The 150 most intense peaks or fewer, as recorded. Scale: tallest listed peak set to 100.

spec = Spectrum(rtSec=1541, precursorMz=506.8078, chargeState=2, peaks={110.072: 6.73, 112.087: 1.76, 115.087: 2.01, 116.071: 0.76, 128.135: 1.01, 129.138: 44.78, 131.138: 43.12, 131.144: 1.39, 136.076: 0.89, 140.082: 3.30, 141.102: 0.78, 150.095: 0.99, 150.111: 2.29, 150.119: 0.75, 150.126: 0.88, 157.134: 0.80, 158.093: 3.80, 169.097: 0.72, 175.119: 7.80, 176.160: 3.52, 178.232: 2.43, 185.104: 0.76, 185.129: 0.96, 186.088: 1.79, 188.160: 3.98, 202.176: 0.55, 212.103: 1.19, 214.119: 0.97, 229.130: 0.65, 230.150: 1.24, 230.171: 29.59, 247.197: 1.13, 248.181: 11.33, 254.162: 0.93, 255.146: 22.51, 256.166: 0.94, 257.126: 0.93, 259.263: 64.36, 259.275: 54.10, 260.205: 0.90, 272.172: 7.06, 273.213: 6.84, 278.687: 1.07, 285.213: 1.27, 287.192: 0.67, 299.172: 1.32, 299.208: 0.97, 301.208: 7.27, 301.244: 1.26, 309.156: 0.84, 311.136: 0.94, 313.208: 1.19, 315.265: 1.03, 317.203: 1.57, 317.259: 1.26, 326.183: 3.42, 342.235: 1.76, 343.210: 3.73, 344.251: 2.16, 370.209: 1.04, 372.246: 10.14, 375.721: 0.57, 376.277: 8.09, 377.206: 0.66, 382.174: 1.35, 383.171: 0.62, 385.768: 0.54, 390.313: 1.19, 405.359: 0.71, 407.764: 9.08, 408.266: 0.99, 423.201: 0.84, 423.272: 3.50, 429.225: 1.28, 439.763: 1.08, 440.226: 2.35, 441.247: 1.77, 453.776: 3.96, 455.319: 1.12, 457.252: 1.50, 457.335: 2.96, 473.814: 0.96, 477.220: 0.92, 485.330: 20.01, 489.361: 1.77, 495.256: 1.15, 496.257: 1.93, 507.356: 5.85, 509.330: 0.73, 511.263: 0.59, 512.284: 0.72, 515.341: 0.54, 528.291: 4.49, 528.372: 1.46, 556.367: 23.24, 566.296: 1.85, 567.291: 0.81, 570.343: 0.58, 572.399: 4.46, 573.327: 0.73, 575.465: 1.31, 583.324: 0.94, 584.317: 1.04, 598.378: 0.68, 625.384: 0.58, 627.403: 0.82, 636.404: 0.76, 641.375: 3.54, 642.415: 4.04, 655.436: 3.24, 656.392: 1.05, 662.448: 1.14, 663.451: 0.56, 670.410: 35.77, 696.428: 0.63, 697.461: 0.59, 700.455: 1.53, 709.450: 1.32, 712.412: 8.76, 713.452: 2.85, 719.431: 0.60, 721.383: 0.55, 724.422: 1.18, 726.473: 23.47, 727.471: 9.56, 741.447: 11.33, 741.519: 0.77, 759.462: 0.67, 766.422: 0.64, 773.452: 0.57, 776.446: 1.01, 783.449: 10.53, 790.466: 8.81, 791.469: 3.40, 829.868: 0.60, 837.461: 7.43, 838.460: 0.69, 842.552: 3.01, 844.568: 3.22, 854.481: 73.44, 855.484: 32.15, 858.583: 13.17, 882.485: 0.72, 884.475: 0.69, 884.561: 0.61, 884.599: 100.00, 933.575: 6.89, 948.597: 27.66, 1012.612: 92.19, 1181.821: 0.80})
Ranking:
* [TMT6plex]-AALANAPR (confidence 99%)
PTMs: a TMT 6/10/11-plex tag on the N-terminus
Matched intensity: 41%
Bonds covered: 7 of 7
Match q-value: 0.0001
Protein: Pullulanase (amyX, C0SPA0)
Taxon: Bacillus subtilis
Order taken from the database: none
Fragment matches:
112.087: R-NH3 immonium
128.135: reporter
129.138: reporter
131.138: reporter
131.144: reporter
158.093: y1-NH3
175.119: y1
229.130: y4^2
230.171: tag ion
254.162: y2-H2O
255.146: y2-NH3
256.166: internal ALA
257.126: internal ANA
272.172: y2
273.213: a1
299.172: internal LAN
301.208: b1
326.183: y3-NH3
343.210: y3
344.251: a2
370.209: internal ALAN
372.246: b2
440.226: y4-NH3
457.252: y4
457.335: a3
485.330: b3
511.263: y5-NH3
528.291: y5
528.372: a4
556.367: b4
641.375: y6
642.415: a5
670.410: b5
712.412: y7
713.452: a6
724.422: b6-NH3
741.447: b6
1012.612: precursor

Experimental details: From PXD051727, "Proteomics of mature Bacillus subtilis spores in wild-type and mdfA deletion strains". Species: Bacillus subtilis PY79. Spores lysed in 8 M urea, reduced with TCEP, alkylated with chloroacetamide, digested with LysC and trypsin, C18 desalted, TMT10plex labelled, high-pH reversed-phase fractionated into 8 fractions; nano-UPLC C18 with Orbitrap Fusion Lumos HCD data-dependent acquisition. Sample details: strain: PY79; material: mature spores; extract: high pH reversed-phase peptide fraction; fraction: 5. Enzymatic digestion was performed using trypsin.